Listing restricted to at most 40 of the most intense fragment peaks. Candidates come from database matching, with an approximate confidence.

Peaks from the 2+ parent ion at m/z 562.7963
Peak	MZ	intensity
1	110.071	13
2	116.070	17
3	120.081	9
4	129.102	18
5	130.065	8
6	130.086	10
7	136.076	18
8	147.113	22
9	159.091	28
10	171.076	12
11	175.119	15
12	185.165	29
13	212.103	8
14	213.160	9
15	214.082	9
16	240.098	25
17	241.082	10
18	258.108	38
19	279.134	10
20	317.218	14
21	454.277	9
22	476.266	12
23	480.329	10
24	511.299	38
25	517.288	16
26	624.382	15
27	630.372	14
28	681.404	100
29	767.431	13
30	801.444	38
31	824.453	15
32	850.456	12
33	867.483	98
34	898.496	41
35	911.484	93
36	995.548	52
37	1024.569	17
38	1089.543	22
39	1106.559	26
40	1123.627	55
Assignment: [+42.0106]-TNWGIGHGLK (80%)
Labelled peaks: y1 +K = 147.113 | y3 +GL = 317.218 | y4 +H = 454.277 | y5 +G = 511.299 | y6 +I = 624.382 | y7 +G = 681.404 | y8 +W = 867.483 | b2 +[+42.0106]-TN = 258.108 | y1-H2O = 129.102 | y1-NH3 = 130.086 | y8-NH3 = 850.456 | b2-H2O = 240.098 | b2-NH3 = 241.082 | a1 = 116.070 | imm H = 110.071 | imm W = 159.091

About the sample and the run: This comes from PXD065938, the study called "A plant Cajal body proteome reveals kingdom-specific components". The specimen is from Nicotiana benthamiana. Experimental condition: material: leaf nuclear fractions and isolated Cajal bodies; extract: fluorescence-activated sorted nuclei and particles, crosslink reversed; method: label-free, Orbitrap Exploris 480, top20 HCD; pooled peak list. Proteins were subjected to digestion with trypsin. Processing: isotope clusters collapsed and converted to charge 1; other peaks left as measured.